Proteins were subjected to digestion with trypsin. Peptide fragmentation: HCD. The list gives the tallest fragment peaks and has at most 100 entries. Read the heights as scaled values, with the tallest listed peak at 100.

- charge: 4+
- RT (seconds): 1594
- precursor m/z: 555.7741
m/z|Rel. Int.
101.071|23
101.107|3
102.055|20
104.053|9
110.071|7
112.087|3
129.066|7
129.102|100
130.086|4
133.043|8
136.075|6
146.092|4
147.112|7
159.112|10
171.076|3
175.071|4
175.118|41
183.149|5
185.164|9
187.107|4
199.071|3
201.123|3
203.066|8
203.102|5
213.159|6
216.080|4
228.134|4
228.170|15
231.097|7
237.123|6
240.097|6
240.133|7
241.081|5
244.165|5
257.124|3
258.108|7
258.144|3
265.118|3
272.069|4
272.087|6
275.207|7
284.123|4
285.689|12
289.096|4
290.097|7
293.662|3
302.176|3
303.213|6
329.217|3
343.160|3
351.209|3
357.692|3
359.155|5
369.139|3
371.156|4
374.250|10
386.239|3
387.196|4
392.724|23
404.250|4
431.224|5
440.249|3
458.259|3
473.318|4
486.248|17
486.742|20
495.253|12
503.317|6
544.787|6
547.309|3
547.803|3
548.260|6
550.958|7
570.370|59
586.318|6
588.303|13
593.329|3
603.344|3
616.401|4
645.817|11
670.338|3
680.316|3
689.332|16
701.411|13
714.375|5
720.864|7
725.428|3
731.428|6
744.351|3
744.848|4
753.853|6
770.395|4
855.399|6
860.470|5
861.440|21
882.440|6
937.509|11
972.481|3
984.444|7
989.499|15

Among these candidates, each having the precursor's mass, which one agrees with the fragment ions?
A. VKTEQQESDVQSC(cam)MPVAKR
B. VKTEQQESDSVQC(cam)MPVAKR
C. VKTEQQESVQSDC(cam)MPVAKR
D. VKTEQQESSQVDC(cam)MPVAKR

B (VKTEQQESDSVQC(cam)MPVAKR). Match counts for b and y ions: 22 for A, 25 for B, 21 for C and 21 for D.

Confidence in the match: very high, 99%
Annotated peaks: 570.370 [y5], 175.118 [y1], 101.071 [Imm-Q], 861.440 [y7], 486.742 [y8-NH3²⁺], 102.055 [Imm-E], 689.332 [y12²⁺], 228.170 [b2], 989.499 [y8], 588.303 [y10²⁺], 701.411 [y6], 285.689 [y5²⁺], 495.253 [y8²⁺], 645.817 [y11²⁺], 374.250 [y3], 104.053 [Imm-M], 133.043 [Imm-C(cam)], 290.097 [internal SDS], 586.318 [b5], 544.787 [y9²⁺], 272.087 [internal SDS-H2O], 303.213 [y2], 753.853 [y13²⁺], 714.375 [b6], 359.155 [internal TEQ], 431.224 [y7²⁺], 744.848 [y13-H2O²⁺], 473.318 [y4], 440.249 [b4-H2O], 351.209 [y6²⁺], 329.217 [b3], 293.662 [b5²⁺], 357.692 [b6²⁺], 972.481 [y8-NH3], 680.316 [b12²⁺], 112.087 [Imm-R-NH3], 458.259 [b4], 101.107 [Imm-K]